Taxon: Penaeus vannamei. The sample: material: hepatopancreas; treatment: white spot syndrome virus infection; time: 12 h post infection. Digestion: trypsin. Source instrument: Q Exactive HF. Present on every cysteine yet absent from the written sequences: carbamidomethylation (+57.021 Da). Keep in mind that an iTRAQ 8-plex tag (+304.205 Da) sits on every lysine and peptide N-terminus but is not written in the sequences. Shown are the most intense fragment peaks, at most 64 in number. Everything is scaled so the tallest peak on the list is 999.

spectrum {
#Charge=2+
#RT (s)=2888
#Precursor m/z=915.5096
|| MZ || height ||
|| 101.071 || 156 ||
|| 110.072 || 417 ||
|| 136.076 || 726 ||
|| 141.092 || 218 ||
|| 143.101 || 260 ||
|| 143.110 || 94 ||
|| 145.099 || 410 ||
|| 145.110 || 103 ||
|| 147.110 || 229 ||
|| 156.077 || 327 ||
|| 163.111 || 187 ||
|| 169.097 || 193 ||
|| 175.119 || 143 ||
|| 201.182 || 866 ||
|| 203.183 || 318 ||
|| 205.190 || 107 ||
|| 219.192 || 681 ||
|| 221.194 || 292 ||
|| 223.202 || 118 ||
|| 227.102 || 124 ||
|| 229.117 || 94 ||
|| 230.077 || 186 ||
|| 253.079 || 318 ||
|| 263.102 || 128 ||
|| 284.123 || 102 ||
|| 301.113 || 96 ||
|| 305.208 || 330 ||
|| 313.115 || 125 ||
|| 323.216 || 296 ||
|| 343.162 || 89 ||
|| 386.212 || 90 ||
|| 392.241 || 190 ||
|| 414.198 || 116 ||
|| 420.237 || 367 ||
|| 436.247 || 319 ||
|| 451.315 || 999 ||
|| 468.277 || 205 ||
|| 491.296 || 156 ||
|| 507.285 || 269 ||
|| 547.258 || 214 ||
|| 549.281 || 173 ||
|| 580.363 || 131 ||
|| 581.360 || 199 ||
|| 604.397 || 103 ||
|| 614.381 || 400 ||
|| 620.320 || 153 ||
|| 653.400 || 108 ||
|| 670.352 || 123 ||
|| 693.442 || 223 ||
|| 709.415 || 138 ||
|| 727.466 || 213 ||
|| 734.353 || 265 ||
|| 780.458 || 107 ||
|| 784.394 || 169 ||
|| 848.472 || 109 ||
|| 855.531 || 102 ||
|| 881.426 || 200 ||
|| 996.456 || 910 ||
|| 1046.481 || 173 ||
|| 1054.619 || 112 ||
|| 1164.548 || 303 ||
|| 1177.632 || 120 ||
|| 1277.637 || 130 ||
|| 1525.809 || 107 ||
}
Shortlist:
#1 SVLEDTLDMAK [probable, 90%]
Modified residues: only the fixed ones; Calculated monoisotopic mass: 1829.0066 Da; Explained intensity: 11%; Species: Penaeus vannamei; Observed mass: 1829.005 Da
Matched peaks:
ion	m/z
y1	451.32
y3	653.40
y9(2+)	670.35
b1	392.24
b3	604.40
b5	848.47
b8	1177.63